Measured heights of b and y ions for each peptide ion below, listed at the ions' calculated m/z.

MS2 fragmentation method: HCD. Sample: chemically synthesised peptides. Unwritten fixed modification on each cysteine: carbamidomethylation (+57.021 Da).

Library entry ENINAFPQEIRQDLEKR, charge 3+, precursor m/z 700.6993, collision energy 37
175.119:38 [y1]
244.093:40 [b2]
303.214:40 [y2]
357.177:4 [b3]
529.309:8 [y8^2]
542.257:2 [b5]
545.341:31 [y4]
593.831:1 [y9^2]
657.860:2 [y10^2]
660.367:2 [y5]
706.386:100 [y11^2]
779.920:50 [y12^2]
788.426:2 [y6]
815.439:48 [y13^2]
872.460:72 [y14^2]
929.003:25 [y15^2]

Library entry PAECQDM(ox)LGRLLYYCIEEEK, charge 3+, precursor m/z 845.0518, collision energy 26
147.113:21 [y1]
169.097:68 [b2]
276.155:37 [y2]
298.140:47 [b3]
405.198:17 [y3]
458.170:14 [b4]
534.241:21 [y4]
567.245:3 [y8^2]
586.229:10 [b5]
587.753:24 [b10^2]
644.295:47 [b11^2]
647.325:7 [y5]
700.837:59 [b12^2]
758.379:3 [y11^2]
782.368:39 [b13^2]
786.890:28 [y12^2]
807.355:29 [y6]
843.432:16 [y13^2]
848.291:3 [b7]
863.900:15 [b14^2]
916.950:37 [y14^2]
943.915:14 [b15^2]
961.375:4 [b8]
970.419:36 [y7]
974.463:29 [y15^2]
1000.457:10 [b16^2]
1038.492:31 [y16^2]
1064.979:15 [b17^2]
1118.508:65 [y17^2]
1129.500:15 [b18^2]
1133.482:45 [y8]
1174.498:19 [b10]
1183.029:100 [y18^2]
1194.021:9 [b19^2]
1218.548:61 [y19^2]
1246.566:10 [y9]
1359.650:4 [y10]
1400.666:2 [b12]
1563.729:3 [b13]

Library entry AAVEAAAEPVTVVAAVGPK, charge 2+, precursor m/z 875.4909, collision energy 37
143.081:27 [b2]
147.113:9 [y1]
242.150:45 [b3]
244.166:17 [y2]
301.187:43 [y3]
371.193:33 [b4]
400.255:37 [y4]
442.230:33 [b5]
471.293:40 [y5]
513.267:30 [b6]
542.330:36 [y6]
584.304:12 [b7]
641.398:24 [y7]
740.466:11 [y8]
841.514:19 [y9]
1037.635:100 [y11]
1166.678:22 [y12]
1237.715:28 [y13]
1308.752:15 [y14]
1379.789:7 [y15]

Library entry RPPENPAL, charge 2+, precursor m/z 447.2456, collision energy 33
132.102:6 [y1]
203.139:1 [y2]
240.632:1 [b4^2]
254.161:3 [b2]
297.653:8 [b5^2]
300.192:4 [y3]
346.180:7 [b6^2]
381.698:1 [b7^2]
480.257:8 [b4]
594.299:100 [b5]
762.389:9 [b7]

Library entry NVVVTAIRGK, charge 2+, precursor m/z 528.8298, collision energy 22
147.113:1 [y1]
204.134:6 [y2]
214.119:100 [b2]
313.187:91 [b3]
323.206:2 [y6^2]
360.235:6 [y3]
372.740:4 [y7^2]
412.255:28 [b4]
422.274:93 [y8^2]
427.266:2 [b8^2]
471.808:10 [y9^2]
473.319:16 [y4]
513.303:10 [b5]
544.357:24 [y5]
584.340:2 [b6]
645.404:73 [y6]
697.424:2 [b7]
744.473:98 [y7]
843.541:99 [y8]
853.525:4 [b8]
910.547:1 [b9]